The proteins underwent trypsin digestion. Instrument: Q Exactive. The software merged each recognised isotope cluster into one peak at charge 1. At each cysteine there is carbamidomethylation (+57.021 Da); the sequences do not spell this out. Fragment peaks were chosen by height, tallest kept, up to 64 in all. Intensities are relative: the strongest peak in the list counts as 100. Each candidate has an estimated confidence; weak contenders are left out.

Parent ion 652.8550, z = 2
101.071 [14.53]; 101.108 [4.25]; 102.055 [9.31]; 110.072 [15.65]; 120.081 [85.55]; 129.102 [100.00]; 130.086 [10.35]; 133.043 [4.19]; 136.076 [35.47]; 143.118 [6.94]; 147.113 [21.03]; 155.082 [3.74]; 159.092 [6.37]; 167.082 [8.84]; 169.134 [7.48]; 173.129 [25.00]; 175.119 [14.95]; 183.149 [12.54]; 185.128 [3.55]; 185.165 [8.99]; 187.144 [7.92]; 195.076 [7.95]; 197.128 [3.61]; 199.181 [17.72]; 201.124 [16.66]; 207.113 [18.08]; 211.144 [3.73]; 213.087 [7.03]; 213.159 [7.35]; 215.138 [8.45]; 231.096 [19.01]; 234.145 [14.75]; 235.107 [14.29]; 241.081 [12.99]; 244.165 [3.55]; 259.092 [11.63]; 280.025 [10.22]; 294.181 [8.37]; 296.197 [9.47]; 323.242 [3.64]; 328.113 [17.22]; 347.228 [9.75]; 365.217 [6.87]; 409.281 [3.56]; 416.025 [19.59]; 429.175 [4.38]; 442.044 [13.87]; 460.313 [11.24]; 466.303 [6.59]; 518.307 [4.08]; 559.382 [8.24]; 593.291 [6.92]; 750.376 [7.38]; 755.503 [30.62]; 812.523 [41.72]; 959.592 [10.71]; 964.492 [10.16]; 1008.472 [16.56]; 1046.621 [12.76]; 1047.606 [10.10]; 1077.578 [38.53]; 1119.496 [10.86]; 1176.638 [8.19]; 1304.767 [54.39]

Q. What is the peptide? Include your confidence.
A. EESFGPVVIISK
ID confidence: 90%

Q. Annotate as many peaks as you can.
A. 147.113 -> y1; 234.145 -> y2; 347.228 -> y3; 460.313 -> y4; 559.382 -> y5; 755.503 -> y7; 812.523 -> y8; 959.592 -> y9; 1046.621 -> y10; 259.092 -> b2; 129.102 -> y1-H2O; 130.086 -> y1-NH3; 241.081 -> b2-H2O; 328.113 -> b3-H2O; 102.055 -> a1; 231.096 -> a2; 296.197 -> int. PVV; 409.281 -> int. PVVI; 101.108 -> imm(K); 120.081 -> imm(F)